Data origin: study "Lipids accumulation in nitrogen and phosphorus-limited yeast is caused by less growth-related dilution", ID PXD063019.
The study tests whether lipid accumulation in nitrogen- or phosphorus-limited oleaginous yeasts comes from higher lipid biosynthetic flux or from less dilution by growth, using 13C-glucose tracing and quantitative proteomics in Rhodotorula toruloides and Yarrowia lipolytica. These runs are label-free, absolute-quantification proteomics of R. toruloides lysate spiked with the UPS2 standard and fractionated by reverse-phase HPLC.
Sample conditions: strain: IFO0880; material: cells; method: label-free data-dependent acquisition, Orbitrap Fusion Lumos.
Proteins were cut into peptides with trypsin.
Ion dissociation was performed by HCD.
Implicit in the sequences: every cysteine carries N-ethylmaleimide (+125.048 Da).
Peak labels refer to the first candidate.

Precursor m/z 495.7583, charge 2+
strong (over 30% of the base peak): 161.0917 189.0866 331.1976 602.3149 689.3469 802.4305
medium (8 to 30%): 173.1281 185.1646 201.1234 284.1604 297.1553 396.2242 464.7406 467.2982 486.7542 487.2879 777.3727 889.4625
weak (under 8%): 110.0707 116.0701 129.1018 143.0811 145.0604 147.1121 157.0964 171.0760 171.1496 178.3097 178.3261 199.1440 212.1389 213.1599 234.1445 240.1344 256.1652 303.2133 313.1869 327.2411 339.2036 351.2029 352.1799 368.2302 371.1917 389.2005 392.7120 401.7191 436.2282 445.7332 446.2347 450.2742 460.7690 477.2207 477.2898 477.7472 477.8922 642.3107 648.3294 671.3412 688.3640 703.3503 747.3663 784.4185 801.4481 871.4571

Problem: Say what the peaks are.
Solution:
- y1-H2O+, 129.1018
- y1+, 147.1121
- int. GV, 157.0964
- a2+, 161.0917
- b2-H2O+, 171.0760
- int. SL-CO, 173.1281
- b2+, 189.0866
- int. SL, 201.1234
- y2+, 234.1445
- b3-H2O+, 284.1604
- y3-H2O+, 313.1869
- y3+, 331.1976
- b4-H2O+, 371.1917
- b4+, 389.2005
- y8-H2O++, 392.7120
- y8++, 401.7191
- y9-H2O++, 436.2282
- p-H2O++, 486.7542
- y5+, 487.2879
- y6+, 602.3149
- b7-H2O+, 642.3107
- y7-H2O+, 671.3412
- y7+, 689.3469
- y8-H2O+, 784.4185
- y8+, 802.4305
- y9-H2O+, 871.4571
- y9+, 889.4625

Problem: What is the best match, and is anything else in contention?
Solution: TSLSN[+0.9840]GVPSK (very high, 99%)

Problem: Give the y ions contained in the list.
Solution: y1, y2, y3, y5, y6, y7, y8 and y9.

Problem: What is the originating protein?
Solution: Ribonucleoside-diphosphate reductase (AAT19DRAFT_11290, A0A2S9ZXT2, Rhodotorula toruloides), residues 805 to 814 (not unique: other genes encoding it, 1).

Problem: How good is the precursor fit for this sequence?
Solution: Calculated m/z: 495.7587; error: -0.9 ppm.